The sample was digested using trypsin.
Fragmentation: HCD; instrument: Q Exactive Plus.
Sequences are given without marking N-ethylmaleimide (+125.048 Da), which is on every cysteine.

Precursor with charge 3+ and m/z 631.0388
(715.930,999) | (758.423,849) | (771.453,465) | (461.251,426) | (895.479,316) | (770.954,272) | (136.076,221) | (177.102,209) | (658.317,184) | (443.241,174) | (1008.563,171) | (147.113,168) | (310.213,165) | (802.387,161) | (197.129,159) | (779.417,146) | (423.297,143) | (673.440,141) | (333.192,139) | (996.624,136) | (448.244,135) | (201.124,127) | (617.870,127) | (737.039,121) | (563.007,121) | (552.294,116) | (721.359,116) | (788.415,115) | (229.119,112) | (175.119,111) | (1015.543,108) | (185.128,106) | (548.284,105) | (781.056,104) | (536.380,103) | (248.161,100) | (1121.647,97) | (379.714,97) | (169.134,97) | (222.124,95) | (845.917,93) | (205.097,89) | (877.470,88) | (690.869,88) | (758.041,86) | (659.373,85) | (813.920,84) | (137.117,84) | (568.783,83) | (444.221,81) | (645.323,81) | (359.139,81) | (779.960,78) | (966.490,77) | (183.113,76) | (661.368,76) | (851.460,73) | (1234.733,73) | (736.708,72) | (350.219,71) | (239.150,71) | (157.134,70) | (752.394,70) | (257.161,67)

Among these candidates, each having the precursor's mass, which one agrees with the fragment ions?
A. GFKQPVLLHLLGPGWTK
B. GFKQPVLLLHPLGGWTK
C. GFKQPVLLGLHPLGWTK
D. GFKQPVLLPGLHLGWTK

The answer is B, GFKQPVLLLHPLGGWTK. Ion types: b and y; matched: 14 for A, 18 for B, 11 for C and 11 for D.

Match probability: 0.99
Peak identities:
mz,ion
147.113,y1
169.134,internal PV-CO
177.102,a2
197.129,internal PV
205.097,b2
222.124,b4-H2O++
248.161,y2
257.161,internal KQ
310.213,internal PVL
333.192,b3
379.714,y7++
423.297,internal PVLL
443.241,b4-H2O
444.221,b4-NH3
448.244,y8++
461.251,b4
536.380,internal PVLLL
548.284,y5
563.007,y15+++
617.870,y11++
661.368,y6
673.440,internal PVLLLH
715.930,y13++
758.423,y7
770.954,y14-H2O++
771.453,y14-NH3++
779.960,y14++
877.470,y8-H2O
895.479,y8
996.624,b9
1008.563,y9
1121.647,y10
1234.733,y11